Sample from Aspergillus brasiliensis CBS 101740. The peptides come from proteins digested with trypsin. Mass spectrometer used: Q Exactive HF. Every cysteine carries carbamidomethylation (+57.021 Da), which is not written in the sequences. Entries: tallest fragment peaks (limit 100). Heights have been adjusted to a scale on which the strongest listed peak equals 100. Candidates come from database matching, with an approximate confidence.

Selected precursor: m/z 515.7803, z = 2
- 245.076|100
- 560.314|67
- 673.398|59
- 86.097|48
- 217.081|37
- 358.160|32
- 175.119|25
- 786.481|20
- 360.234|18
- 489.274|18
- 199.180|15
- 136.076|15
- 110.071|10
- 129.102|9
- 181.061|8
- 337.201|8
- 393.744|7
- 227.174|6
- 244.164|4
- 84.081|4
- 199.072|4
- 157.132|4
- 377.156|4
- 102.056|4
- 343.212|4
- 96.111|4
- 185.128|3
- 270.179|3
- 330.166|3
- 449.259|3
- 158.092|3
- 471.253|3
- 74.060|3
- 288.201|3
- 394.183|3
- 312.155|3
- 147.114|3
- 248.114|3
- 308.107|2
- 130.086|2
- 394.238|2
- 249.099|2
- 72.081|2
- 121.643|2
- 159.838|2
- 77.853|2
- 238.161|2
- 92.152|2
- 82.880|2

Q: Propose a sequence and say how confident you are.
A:
  DELLAEGKR (0.99)

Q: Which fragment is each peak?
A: 175.12 (y1) | 360.23 (y3) | 489.27 (y4) | 560.31 (y5) | 673.40 (y6) | 337.20 (y6++) | 786.48 (y7) | 393.74 (y7++) | 245.08 (b2) | 358.16 (b3) | 158.09 (y1-NH3) | 343.21 (y3-NH3) | 449.26 (y8-H2O++) | 217.08 (a2) | 330.17 (a3) | 157.13 (internal LA-CO) | 185.13 (internal LA) | 199.18 (internal LL-CO) | 227.17 (internal LL) | 84.08 (K-NH3 immonium) | 86.10 (L/I immonium) | 102.06 (E immonium)

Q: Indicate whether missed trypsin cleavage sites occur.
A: The missed-cleavage count is 1, with no cut after K8.

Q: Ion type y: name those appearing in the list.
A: y1, y3, y4, y5, y6 and y7.

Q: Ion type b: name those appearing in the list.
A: b2 and b3.

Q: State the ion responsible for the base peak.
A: The annotation at m/z 245.076 is b2, which stands for the first 2 residues (DE), charge 1+.